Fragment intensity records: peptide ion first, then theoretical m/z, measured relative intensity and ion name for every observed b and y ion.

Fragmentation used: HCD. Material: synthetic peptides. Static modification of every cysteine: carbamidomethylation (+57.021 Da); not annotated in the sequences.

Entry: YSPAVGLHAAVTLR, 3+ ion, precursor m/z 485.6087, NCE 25
175.12 1 y1
251.10 20 b2
288.20 1 y2
315.70 1 y6(2+)
384.23 3 y7(2+)
389.25 2 y3
419.19 1 b4
440.77 1 y8(2+)
469.28 8 y9(2+)
488.32 3 y4
518.26 1 b5
518.82 17 y10(2+)
554.34 15 y11(2+)
559.36 6 y5
602.86 100 y12(2+)
630.39 7 y6
646.38 14 y13(2+)
767.45 6 y7
880.54 1 y8
937.56 3 y9
1036.63 1 y10

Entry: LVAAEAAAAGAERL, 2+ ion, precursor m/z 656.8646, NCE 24
132.10 1 y1
213.16 83 b2
284.20 57 b3
288.20 9 y2
355.23 30 b4
417.25 11 y3
479.75 3 y10(2+)
484.28 30 b5
488.28 16 y4
515.27 2 y11(2+)
545.30 100 y5
550.79 10 y12(2+)
555.31 33 b6
591.32 20 b13(2+)
600.32 3 y13(2+)
616.34 78 y6
626.35 31 b7
687.38 78 y7
697.39 26 b8
758.42 72 y8
768.43 20 b9
825.45 5 b10
829.45 64 y9
896.48 2 b11
958.50 42 y10
1025.53 1 b12
1029.53 30 y11
1100.57 70 y12
1199.64 1 y13

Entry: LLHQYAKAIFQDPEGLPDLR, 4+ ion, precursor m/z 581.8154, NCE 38
175.12 11 y1
227.18 2 b2
250.65 27 y4(2+)
288.20 100 y2
307.19 1 y5(2+)
364.23 15 b3
403.23 12 y3
427.75 2 b7(2+)
448.75 5 y8(2+)
463.27 5 b8(2+)
492.29 7 b4
500.28 54 y4
519.81 4 b9(2+)
593.34 2 b10(2+)
613.37 2 y5
654.34 1 y17(3+)
655.36 6 b5
657.37 3 b11(2+)
670.39 27 y6
714.89 12 b12(2+)
726.39 8 b6
799.43 8 y7
854.49 2 b7
896.48 7 y8
925.53 4 b8
1038.61 4 b9
1185.68 1 b10
1428.76 1 b12

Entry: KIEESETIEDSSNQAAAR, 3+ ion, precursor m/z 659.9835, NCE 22
175.12 23 y1
242.19 4 b2
246.16 45 y2
258.65 5 y5(2+)
315.67 14 y6(2+)
317.19 58 y3
359.19 18 y7(2+)
371.23 7 b3
388.23 71 y4
402.70 22 y8(2+)
409.20 18 b7(2+)
460.22 25 y9(2+)
465.74 16 b8(2+)
500.27 13 b4
516.29 44 y5
524.74 32 y10(2+)
530.26 37 b9(2+)
581.28 14 y11(2+)
587.30 6 b5
587.78 35 b10(2+)
630.33 76 y6
631.29 41 b11(2+)
631.80 27 y12(2+)
674.81 4 b12(2+)
716.35 28 b6
717.36 82 y7
731.83 9 b13(2+)
739.84 2 y14(2+)
795.86 37 b14(2+)
804.40 51 y8
817.39 100 b7
831.38 23 b15(2+)
866.90 12 b16(2+)
902.42 17 b17(2+)
919.42 86 y9
930.48 95 b8
1048.47 55 y10
1059.52 32 b9
1161.55 2 y11
1174.55 21 b10
1261.58 9 b11
1262.60 5 y12
1348.61 5 b12
1462.65 4 b13

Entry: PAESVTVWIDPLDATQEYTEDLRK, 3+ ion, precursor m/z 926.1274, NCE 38
147.11 17 y1
169.10 68 b2
298.14 94 b3
303.21 9 y2
385.17 48 b4
416.30 100 y3
484.24 15 b5
531.32 15 y4
585.29 20 b6
660.37 12 y5
684.36 25 b7
761.42 27 y6
870.44 10 b8
897.43 8 y15(2+)
924.48 30 y7
1053.52 33 y8
1098.55 8 b10
1181.58 18 y9
1282.63 23 y10
1353.66 24 y11
1468.69 22 y12
1678.83 22 y14

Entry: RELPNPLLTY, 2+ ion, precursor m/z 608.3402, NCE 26
182.08 23 y1
283.13 97 y2
286.15 1 b2
305.67 6 b5(2+)
354.20 72 b6(2+)
396.21 11 y3
399.24 7 b3
410.74 72 b7(2+)
467.28 39 b8(2+)
496.29 1 b4
509.30 5 y4
517.80 47 b9(2+)
606.35 12 y5
610.33 88 b5
707.38 1 b6
817.45 2 y7
820.47 73 b7
933.55 100 b8
1034.60 12 b9

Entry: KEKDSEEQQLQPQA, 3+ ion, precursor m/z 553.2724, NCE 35
218.11 15 y2
258.14 11 b2
315.17 100 y3
386.24 3 b3
423.70 3 b7(2+)
443.22 2 y4
487.72 17 b8(2+)
501.27 5 b4
551.75 60 b9(2+)
588.30 4 b5
608.30 42 b10(2+)
672.33 44 b11(2+)
717.34 8 b6
720.85 6 b12(2+)
846.38 11 b7
974.44 11 b8
1070.51 1 y9
1102.50 9 b9
1215.59 9 b10

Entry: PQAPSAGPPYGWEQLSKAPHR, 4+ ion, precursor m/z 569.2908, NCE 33
175.12 15 y1
226.12 14 b2
297.16 14 b3
409.23 20 y3
468.77 4 y8(2+)
480.27 17 y4
481.24 10 b5
523.60 5 y13(3+)
533.29 4 y9(2+)
552.28 8 b6
555.95 36 y14(3+)
608.36 8 y5
609.30 66 b7
654.84 28 y11(2+)
695.39 16 y6
736.38 23 y12(2+)
784.90 100 y13(2+)
808.48 8 y7
833.43 13 y14(2+)
936.54 8 y8
1065.58 6 y9

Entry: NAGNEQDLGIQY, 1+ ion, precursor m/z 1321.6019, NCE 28
186.09 10 b2
243.11 10 b3
310.14 32 y2
357.15 18 b4
423.22 5 y3
480.25 5 y4
486.19 59 b5
593.33 17 y5
614.25 41 b6
708.36 10 y6
729.28 100 b7
836.41 21 y7
842.36 63 b8
899.39 72 b9
965.46 3 y8
1012.47 84 b10
1079.50 2 y9
1136.52 7 y10
1140.53 36 b11
1207.56 4 y11

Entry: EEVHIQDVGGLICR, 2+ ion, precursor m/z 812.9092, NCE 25
175.12 6 y1
259.09 6 b2
335.15 7 y2
448.23 3 y3
495.22 52 b4
608.30 41 b5
618.34 11 y5
634.33 100 y11(2+)
675.36 38 y6
683.87 57 y12(2+)
736.36 7 b6
748.39 13 y13(2+)
774.43 33 y7
851.39 24 b7
889.46 30 y8
950.46 16 b8
1007.48 4 b9
1017.51 91 y9
1130.60 57 y10
1177.58 12 b11
1267.66 18 y11